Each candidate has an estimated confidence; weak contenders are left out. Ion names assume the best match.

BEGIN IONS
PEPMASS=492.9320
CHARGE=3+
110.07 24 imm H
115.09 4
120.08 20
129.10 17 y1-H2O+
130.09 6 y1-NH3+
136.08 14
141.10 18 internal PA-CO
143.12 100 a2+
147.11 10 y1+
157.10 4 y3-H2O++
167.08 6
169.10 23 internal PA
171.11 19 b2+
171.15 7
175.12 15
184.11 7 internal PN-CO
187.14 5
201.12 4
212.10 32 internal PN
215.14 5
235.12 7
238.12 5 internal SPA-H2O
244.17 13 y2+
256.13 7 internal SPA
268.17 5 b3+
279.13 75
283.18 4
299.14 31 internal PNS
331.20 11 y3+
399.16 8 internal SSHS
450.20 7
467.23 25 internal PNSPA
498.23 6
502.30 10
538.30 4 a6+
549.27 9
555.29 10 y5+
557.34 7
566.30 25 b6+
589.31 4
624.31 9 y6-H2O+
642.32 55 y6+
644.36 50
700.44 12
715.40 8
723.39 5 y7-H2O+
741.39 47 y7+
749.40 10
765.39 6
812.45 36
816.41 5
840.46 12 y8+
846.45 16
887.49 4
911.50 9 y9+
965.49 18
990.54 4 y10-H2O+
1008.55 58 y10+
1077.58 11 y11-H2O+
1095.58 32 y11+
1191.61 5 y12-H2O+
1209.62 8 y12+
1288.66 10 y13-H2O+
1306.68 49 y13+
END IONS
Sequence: GIPNSPAVVSSHSPK, 99%
Mods: none
Formula: C64H105N19O21
Monoisotopic mass: 1475.7732 Da
Mass error: +0.6 ppm
Explained intensity: 66%
Bond coverage: 12 of 14
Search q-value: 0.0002
Protein match: non-specific serine/threonine protein kinase (Tb05.26K5.430, Q57ZV8)

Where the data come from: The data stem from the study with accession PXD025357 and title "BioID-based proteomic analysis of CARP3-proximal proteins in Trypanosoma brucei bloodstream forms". The sample under study is from Trypanosoma brucei. The sample: material: cells; time: bloodstream form. Cleaved with trypsin. Instrument for these spectra: Q Exactive. Fragment peaks have been charge-reduced to 1+ wherever their charge could be determined.